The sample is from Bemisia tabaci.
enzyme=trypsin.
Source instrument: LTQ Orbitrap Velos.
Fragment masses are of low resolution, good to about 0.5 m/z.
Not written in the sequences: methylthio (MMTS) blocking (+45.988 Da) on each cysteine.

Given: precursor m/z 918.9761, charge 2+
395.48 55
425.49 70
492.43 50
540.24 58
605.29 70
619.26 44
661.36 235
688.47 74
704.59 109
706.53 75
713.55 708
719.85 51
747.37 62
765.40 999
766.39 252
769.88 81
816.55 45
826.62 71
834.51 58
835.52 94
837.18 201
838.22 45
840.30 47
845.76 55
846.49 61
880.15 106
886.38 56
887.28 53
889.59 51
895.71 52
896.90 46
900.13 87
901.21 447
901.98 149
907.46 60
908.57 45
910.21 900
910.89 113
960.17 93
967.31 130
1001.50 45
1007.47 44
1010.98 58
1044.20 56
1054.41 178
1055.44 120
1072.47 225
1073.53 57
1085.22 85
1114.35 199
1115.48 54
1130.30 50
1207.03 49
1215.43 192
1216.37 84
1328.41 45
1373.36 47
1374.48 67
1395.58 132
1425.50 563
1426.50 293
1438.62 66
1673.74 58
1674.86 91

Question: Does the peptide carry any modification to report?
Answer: No modification to report.

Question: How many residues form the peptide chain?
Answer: Peptide length = 16 residues.

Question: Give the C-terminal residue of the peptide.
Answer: K (lysine).

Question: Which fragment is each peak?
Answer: y6+ 765.40 | parent-H2O++ 910.21 | y12++ 713.55 | y12+ 1425.50 | y12+ M+1 1426.50 | y6+ M+1 766.39 | b10+ 1072.47 | y9+ 1114.35 | y10+ 1215.43 | b10-H2O+ 1054.41 | b13-NH3+ 1395.58 | y8+ 967.31 | parent-NH3++ 910.89 | y7+ 880.15 | y10+ M+1 1216.37 | y13++ 769.88 | b6-NH3+ 605.29 | y6-H2O+ 747.37 | b15-NH3+ 1673.74 | y4+ 540.24 | b10+ M+1 1073.53 | y9+ M+1 1115.48 | y11+ 1328.41

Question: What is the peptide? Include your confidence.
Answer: QGLLPLTFSDPKDYDK
How sure: confident, 99%